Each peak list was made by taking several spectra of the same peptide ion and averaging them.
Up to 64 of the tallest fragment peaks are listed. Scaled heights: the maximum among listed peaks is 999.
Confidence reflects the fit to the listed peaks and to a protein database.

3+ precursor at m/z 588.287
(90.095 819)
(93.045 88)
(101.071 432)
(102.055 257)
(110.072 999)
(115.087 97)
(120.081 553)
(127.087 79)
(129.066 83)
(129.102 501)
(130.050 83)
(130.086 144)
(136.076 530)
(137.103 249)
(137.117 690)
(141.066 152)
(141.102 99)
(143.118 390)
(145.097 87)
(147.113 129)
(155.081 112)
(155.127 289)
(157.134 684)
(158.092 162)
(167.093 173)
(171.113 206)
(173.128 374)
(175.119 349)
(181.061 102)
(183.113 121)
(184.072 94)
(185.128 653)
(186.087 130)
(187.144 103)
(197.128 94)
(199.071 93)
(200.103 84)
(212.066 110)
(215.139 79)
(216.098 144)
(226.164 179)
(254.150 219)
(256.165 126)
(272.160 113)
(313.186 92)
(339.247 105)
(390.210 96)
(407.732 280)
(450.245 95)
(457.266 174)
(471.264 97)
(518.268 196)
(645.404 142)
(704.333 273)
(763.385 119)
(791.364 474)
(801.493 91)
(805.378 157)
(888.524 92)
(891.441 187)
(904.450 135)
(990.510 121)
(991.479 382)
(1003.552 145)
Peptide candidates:
- NNSLSQEVQNAQHQR[+10.0083] 0.90
Modified residues: a heavy SILAC label on R15
Chemical formula: C63[13C]6H113N23[15N]4O27
Theoretical neutral mass: 1761.8382 Da
Protein: Cell division protein ZapB (zapB, P0AF36)
Species: Escherichia coli
Order not fixed by the main ion series: N1-E7, N10-Q12
Fragment matches:
| m/z | ion |
|---|---|
| 185.128 | y1 |
| 313.186 | y2 |
| 450.245 | y3 |
| 763.385 | y6 |
| 891.441 | y7 |
| 990.510 | y8 |
| 212.066 | b2-NH3 |
| 101.071 | imm(Q) |
| 102.055 | imm(E) |
| 110.072 | imm(H) |

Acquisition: The sample originates from Escherichia coli. MS/MS fragmentation: HCD.